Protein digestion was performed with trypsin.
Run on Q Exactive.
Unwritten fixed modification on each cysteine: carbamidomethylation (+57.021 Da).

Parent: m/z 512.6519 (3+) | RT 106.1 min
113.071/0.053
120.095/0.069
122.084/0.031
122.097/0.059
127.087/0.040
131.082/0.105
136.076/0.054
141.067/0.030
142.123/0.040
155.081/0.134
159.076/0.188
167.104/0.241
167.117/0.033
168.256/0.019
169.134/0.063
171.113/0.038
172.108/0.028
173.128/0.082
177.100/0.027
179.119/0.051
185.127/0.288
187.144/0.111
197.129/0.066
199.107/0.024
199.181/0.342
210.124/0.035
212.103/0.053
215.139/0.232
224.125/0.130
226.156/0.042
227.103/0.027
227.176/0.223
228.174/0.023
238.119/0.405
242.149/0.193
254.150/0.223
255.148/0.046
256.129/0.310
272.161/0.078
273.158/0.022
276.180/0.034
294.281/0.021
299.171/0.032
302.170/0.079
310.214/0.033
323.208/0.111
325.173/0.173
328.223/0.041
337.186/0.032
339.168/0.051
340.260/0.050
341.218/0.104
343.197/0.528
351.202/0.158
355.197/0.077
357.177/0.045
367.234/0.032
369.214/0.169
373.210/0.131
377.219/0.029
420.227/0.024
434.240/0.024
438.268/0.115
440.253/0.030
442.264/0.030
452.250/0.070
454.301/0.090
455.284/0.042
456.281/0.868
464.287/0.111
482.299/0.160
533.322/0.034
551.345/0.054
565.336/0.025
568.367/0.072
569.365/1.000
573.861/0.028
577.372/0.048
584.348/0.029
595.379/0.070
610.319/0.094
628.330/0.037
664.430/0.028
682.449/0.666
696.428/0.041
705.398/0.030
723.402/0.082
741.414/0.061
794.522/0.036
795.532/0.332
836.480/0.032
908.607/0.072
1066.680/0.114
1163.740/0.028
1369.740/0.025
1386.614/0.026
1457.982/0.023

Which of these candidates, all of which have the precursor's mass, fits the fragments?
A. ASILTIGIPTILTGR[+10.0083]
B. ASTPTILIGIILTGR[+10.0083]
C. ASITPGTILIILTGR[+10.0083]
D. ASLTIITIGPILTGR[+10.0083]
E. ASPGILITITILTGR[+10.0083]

C, that is, ASITPGTILIILTGR[+10.0083].

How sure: 0.99
Identified fragments: 569.37 (y5) | 456.28 (y4) | 682.45 (y6) | 343.20 (y3) | 238.12 (TPG-H2O internal) | 199.18 (IL-CO internal) | 795.53 (y7) | 256.13 (TPG internal) | 185.13 (y1) | 215.14 (IT internal) | 254.15 (b3-H2O) | 227.18 (IL internal) | 242.15 (y2) | 159.08 (b2) | 369.21 (ITPG internal) | 482.30 (PGTIL internal) | 155.08 (PG internal) | 373.21 (b4) | 438.27 (y4-H2O) | 1066.68 (y10) | 187.14 (IT-CO internal) | 131.08 (a2) | 610.32 (b7-H2O) | 723.40 (b8-H2O) | 302.17 (SIT internal) | 272.16 (b3) | 355.20 (b4-H2O) | 595.38 (PGTILI internal) | 452.25 (b5-H2O) | 197.13 (IT-H2O internal) | 741.41 (b8) | 340.26 (ILI internal) | 357.18 (TPGT internal) | 328.22 (TIL internal) | 127.09 (PG-CO internal) | 171.11 (TP-CO internal) | 628.33 (b7) | 276.18 (y5-H2O(2+)) | 167.12 (y1-H2O) | 310.21 (TIL-H2O internal) | 141.07 (b2-H2O) | 1163.74 (y11) | 573.86 (y11-NH3(2+)) | 199.11 (TP internal)